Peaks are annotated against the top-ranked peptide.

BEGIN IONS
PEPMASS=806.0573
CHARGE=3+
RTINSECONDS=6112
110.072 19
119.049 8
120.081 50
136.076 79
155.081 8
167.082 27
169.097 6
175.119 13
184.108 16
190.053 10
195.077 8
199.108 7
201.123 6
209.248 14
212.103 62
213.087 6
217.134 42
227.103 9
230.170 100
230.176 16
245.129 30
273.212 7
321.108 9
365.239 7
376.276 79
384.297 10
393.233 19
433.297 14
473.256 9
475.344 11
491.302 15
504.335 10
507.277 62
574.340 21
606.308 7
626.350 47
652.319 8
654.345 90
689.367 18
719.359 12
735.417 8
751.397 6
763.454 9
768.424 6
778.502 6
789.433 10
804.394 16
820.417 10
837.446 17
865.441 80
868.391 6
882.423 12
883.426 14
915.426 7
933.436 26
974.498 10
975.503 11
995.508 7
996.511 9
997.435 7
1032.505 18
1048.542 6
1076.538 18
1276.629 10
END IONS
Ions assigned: 376.276: y1; 491.302: y2; 868.391: y5; 997.435: y6; 393.233: b1; 507.277: b2; 654.345: b3; 751.397: b4; 865.441: b5; 1076.538: b7; 574.340: y3-CH4SO; 689.367: y4-CH4SO; 804.394: y5-CH4SO; 933.436: y6-CH4SO; 1032.505: y7-CH4SO; 1276.629: y9-CH4SO; 365.239: a1; 626.350: a3; 837.446: a5; 1048.542: a7; 184.108: int(PN-CO); 212.103: int(PN); 217.134: int(FP-CO); 245.129: int(FP); 120.081: Imm-F; 136.076: Imm-Y; 230.170: intact tag
Plausible peptides:
1) (tmt)-YNFPNPNPFVEDDM(ox)DK(tmt) 99%
Molecular formula: C103[13C]8H160N22[15N]2O34S; Intensity explained: 72%; Backbone bonds with an ion: 10 of 15; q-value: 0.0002; Protein match: Eukaryotic translation initiation factor 3 subunit D (EIF3D, O15371); Protein positions: 335-350; Neutral mass: 2415.150 Da; Order not shown by the fragments: P6-N7, P8-V10, D12-M14

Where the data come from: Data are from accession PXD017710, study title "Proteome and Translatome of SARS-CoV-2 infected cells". Organism(s): Homo sapiens. Experimental condition: run type: fraction series; material: cells; fraction: 3. The digesting enzyme was trypsin. Fragmentation: HCD; instrument: Q Exactive HF.